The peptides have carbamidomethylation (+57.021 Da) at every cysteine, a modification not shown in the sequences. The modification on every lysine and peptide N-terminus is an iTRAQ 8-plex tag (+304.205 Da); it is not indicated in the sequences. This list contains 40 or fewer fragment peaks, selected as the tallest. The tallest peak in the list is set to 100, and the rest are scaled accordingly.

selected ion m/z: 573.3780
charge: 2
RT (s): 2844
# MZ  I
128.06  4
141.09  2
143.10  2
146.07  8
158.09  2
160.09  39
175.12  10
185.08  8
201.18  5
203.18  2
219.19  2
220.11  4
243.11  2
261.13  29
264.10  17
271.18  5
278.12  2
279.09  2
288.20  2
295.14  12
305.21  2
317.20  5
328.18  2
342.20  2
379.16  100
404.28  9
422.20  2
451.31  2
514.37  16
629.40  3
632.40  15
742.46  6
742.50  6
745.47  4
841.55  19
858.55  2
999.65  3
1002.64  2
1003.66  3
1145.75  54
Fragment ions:
1145.75: prec
514.37: y4
632.40: b3
175.12: y1
404.28: b1
742.50: y6
271.18: y2-NH3
745.47: b4
629.40: y5
858.55: b5
158.09: y1-NH3
288.20: y2
305.21: tag ion
Sequence: VLDIILR
Certainty: more likely than not
Runners-up: VLDILLR (less likely)
Observed mass: 1144.741 Da

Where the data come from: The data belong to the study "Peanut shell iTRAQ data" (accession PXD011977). Biological source: Arachis hypogaea. Experimental condition: run type: fraction series; material: shell; extract: high-pH reversed-phase peptide fraction; itraq channels: mixed treatment conditions. Protein cleavage by trypsin. Instrument | TripleTOF 5600.